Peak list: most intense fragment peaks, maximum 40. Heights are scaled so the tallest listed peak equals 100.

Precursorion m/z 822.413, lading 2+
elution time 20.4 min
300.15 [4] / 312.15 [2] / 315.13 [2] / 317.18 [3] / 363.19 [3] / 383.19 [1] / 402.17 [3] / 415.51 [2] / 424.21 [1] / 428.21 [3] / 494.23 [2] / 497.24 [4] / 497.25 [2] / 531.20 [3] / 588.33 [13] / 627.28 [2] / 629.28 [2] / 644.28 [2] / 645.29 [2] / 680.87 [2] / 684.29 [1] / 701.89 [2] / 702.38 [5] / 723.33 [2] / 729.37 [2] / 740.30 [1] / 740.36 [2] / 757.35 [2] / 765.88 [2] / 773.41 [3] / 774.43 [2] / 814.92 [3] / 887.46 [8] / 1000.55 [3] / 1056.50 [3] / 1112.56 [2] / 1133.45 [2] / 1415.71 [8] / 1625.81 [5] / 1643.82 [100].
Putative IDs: {"LDAQSEINANPKDTK": "99%"}
Mods: none | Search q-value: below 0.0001 | Protein match: Methyltransferase (CCNA_02340, A0A0H3CA74) | Position in protein: 218-232 | Taxon: Caulobacter vibrioides | Observed mass: 1642.811 Da | Residues whose order the peaks leave open: S5-E6, P11-K12, D13-K15
Annotation:
precursor+ 1643.82
y_5+ 588.33
y_8+ 887.46
y_13+ 1415.71
y_6+ 702.38
b_5-H2O+ 497.24
b_3+ 300.15
b_10+ 1056.50
y_9+ 1000.55
y_3+ 363.19
b_4+ 428.21
y_7+ 773.41
y_14-NH3++ 757.35
b_14-H2O++ 740.36
y_10-NH3+ 1112.56
b_6+ 644.28
y_14++ 765.88

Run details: The sample originates from Caulobacter vibrioides NA1000. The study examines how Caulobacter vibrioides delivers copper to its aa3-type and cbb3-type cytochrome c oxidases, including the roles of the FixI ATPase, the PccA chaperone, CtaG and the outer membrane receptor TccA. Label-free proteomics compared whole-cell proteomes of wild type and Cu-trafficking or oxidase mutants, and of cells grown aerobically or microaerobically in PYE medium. The sample: strain: NA1000; material: whole cells. Proteins were proteolysed with trypsin. Acquisition was done on timsTOF Pro.